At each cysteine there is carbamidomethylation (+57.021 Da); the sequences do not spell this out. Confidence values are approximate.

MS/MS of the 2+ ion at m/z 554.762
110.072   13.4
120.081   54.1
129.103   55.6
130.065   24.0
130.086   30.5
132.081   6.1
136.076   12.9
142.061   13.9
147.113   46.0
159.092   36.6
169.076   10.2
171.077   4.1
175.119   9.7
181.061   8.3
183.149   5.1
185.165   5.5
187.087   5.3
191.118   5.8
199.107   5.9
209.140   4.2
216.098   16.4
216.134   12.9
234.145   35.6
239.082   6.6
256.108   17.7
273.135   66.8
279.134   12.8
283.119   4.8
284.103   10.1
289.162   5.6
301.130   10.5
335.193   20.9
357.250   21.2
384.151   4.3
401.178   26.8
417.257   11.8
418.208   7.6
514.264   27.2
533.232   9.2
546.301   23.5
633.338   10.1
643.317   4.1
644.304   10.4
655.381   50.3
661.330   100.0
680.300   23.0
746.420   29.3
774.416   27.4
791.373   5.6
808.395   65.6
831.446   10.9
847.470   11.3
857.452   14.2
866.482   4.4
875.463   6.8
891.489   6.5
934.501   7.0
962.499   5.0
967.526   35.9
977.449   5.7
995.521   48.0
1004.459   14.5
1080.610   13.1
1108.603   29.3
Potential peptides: {"NWFDENRK": "confident, 99%"}
Mods: none; Theoretical neutral mass: 1107.5098 Da; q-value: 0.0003; Order not fixed by the main ion series: N1-W2, N6-R7
Annotation: 661.33 = y5+ | 273.14 = a2+ | 808.40 = y6+ | 129.10 = y1-H2O+ | 120.08 = F immonium | 147.11 = y1+ | 159.09 = W immonium | 130.09 = y1-NH3+ | 546.30 = y4+ | 417.26 = y3+ | 301.13 = b2+ | 644.30 = y5-NH3+ | 284.10 = b2-NH3+ | 977.45 = y7-NH3+ | 791.37 = y6-NH3+ | 283.12 = b2-H2O+ | 643.32 = y5-H2O+

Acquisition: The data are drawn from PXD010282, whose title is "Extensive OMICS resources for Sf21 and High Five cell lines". Species in the dataset: Spodoptera frugiperda and Trichoplusia ni. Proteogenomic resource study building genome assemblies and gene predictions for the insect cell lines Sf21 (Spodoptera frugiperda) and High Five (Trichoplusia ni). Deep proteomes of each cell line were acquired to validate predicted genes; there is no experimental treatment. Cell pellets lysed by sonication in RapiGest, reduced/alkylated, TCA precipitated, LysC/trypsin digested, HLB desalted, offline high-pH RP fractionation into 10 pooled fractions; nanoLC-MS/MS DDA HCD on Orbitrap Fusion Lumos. Experimental condition: strain: Sf21; material: cells; extract: tryptic peptides, high pH reversed-phase prefractionated; method: MaxQuant Andromeda peak list, HCD FTMS. The protease used was trypsin. These are deconvoluted peaks, so an ion of higher charge, the precursor included, can appear at its 1+ m/z.